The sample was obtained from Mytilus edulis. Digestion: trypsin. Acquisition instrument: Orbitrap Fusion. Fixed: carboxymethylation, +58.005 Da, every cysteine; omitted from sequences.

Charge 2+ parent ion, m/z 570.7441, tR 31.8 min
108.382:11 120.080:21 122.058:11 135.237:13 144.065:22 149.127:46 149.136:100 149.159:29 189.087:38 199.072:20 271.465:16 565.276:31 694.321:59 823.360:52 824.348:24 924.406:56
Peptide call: DTTEENREF, probability 99%
Modifications: none; Elemental formula: C46H69N13O21; Precursor error: +0.5 ppm; Intensity explained: 50%; Backbone bonds with an ion: 4 of 8; Protein's organism: Mytilus edulis
Fragment annotation:
- immonium F, 120.080
- a2, 189.087
- b2-H2O, 199.072
- y4, 565.276
- y5, 694.321
- y6, 823.360
- y7, 924.406